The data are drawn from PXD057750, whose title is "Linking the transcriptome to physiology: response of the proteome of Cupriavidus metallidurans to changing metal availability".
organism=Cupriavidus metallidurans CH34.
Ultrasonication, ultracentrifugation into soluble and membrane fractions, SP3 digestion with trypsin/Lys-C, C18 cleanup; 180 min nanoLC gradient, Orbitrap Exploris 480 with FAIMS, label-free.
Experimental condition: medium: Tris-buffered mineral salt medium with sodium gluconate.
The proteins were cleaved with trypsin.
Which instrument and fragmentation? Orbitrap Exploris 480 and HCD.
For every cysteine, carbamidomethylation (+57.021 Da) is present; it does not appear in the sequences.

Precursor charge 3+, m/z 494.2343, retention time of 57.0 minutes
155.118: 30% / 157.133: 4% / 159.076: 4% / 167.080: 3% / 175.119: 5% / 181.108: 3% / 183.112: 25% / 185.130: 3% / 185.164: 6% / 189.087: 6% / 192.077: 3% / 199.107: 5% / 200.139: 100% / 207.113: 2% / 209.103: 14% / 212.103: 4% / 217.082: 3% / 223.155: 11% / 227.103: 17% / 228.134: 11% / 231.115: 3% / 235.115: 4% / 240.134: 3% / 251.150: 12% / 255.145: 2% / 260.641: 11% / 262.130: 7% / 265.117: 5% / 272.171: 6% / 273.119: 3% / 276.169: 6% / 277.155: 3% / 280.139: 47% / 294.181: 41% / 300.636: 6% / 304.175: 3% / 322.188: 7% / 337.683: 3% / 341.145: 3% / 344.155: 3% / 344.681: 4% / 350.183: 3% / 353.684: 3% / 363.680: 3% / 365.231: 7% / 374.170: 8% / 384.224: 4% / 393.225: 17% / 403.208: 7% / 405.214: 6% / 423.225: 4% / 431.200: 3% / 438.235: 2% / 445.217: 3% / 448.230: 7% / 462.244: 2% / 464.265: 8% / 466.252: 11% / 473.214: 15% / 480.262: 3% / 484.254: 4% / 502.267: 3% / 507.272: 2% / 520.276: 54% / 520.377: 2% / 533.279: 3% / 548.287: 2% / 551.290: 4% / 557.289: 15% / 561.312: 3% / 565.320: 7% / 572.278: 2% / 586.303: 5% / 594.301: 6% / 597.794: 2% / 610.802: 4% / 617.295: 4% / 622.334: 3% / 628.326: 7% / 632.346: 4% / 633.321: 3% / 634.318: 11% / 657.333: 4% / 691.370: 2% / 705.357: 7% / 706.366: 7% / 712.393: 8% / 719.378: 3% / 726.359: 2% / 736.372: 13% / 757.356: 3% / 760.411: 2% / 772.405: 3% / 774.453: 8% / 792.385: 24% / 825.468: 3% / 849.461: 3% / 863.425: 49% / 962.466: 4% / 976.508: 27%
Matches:
1. SEM[+15.9949]EYLFVGHPR | probable
PTMs: oxidation on M3
Elemental formula: C66H97N17O20S
Calculated mass: 1479.6816 Da
Matched intensity: 6%
Order not fixed by the main ion series: S1-E2, M3-Y5, G9-H10
Assignments: 175.119 [y1]; 189.087 [a2]; 217.082 [b2]; 255.145 [y2-NH3]; 272.171 [y2]; 466.252 [y4]; 548.287 [y5-NH3]; 565.320 [y5]; 712.393 [y6]; 825.468 [y7]